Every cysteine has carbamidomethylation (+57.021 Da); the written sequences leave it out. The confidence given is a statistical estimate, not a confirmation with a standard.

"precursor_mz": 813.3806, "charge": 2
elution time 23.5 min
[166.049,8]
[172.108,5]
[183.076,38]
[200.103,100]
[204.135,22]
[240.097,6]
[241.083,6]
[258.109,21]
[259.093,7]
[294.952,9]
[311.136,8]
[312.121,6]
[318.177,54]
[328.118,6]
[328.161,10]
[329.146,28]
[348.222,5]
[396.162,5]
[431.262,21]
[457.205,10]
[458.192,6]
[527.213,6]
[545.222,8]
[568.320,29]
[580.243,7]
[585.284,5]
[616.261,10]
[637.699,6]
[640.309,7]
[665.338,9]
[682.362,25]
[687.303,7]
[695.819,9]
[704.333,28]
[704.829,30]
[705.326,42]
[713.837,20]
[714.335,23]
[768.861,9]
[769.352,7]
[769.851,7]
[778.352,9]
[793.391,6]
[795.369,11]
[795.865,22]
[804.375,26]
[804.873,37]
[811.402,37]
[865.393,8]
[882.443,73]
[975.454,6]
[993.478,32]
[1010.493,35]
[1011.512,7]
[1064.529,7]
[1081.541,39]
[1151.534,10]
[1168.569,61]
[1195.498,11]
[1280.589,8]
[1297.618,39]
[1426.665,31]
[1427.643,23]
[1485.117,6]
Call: AQQ(deam)ESAQAENHLNGK
Confidence: almost certain, 99%
Chemical formula: C65H104N22O27
Calculated monoisotopic mass: 1624.7441 Da
Precursor mass error: +1.5 ppm
Share of listed intensity explained: 82%
Precursor neutral mass: 1624.747 Da
Matched peaks: 172.108 is a_2, 183.076 is b_2-NH3, 200.103 is b_2, 204.135 is y_2, 241.083 is internal Q(deam)E-H2O, 258.109 is internal QQ(deam), 259.093 is internal Q(deam)E, 311.136 is b_3-H2O, 312.121 is b_3-NH3, 318.177 is y_3, 329.146 is b_3, 431.262 is y_4, 458.192 is b_4, 527.213 is b_5-H2O, 545.222 is b_5, 568.320 is y_5, 616.261 is b_6, 640.309 is y_12-H2O 2+, 665.338 is y_6-NH3, 682.362 is y_6, 704.829 is y_13-H2O 2+, 705.326 is y_13-NH3 2+, 713.837 is y_13 2+, 714.335 is y_13 2+ 13C, 768.861 is y_14-H2O 2+, 769.352 is y_14-NH3 2+, 769.851 is y_14-NH3 2+ 13C, 793.391 is y_7-H2O, 804.375 is prec-H2O 2+, 804.873 is prec-NH3 2+, 811.402 is y_7, 882.443 is y_8, 993.478 is y_9-NH3, 1010.493 is y_9, 1081.541 is y_10, 1151.534 is y_11-NH3, 1168.569 is y_11, 1195.498 is b_11, 1280.589 is y_12-NH3, 1297.618 is y_12, 1426.665 is y_13

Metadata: Species: Homo sapiens. Protease for the digest: trypsin. Frag. method: HCD.